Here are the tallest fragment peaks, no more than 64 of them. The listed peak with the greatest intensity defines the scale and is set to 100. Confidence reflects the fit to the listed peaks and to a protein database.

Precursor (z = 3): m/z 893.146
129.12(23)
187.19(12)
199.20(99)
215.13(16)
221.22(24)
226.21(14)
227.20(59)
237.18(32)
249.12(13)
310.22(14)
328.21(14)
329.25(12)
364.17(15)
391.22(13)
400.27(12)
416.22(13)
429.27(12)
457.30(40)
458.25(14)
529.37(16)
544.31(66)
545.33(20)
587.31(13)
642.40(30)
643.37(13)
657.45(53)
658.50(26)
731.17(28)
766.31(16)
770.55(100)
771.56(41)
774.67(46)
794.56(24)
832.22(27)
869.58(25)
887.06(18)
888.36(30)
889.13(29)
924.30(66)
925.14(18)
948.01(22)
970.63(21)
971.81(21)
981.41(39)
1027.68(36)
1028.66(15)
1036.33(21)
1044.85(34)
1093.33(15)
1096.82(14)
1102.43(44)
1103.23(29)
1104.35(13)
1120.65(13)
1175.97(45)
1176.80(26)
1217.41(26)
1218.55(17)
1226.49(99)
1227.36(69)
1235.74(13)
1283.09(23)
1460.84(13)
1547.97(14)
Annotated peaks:
129.12 y1-H2O
199.20 a2
227.20 b2
310.22 b3-H2O
328.21 b3
400.27 y3
416.22 b7^2+
457.30 y4
458.25 y4 M+1
544.31 y5
545.33 y5 M+1
657.45 y6
658.50 y6 M+1
731.17 y14^2+
770.55 y7
771.56 y7 M+1
774.67 y15^2+
832.22 y16^2+
869.58 y8
888.36 y17^2+
924.30 y18^2+
970.63 y9
1027.68 y10
1028.66 y10 M+1
1044.85 y20^2+
1093.33 y21-H2O^2+
1102.43 y21^2+
1175.97 y22^2+
1226.49 y23^2+
1235.74 y12
1283.09 y24^2+
1460.84 y14
1547.97 y15
First choice: ILTFDQLALDSPKGC[Trioxidation]GTVLLSGPRK [good, 85%]
Molecular formula: C117H197N31O38S
Monoisotopic mass: 2676.4157 Da
Intensity explained: 65%
Cleavages seen: 19 of 24
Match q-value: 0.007
Protein match: Large ribosomal subunit protein eL18 (RPL18, Q07020)
Neutral mass: 2676.416 Da
Order not fixed by the main ion series: Q6-L7, P12-K13, G14-C15, P23-K25

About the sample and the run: The sample comes from Homo sapiens. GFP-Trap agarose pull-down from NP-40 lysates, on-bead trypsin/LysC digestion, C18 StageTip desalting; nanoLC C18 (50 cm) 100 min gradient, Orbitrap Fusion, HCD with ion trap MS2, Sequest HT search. The sample: strain: HEK293T; material: cells; extract: GFP-Trap immunoprecipitate, on-bead tryptic digest. The protease here was trypsin. Acquisition details: instrument Orbitrap Fusion, fragmentation HCD. Low-resolution MS/MS; allow 0.5 m/z on fragment masses.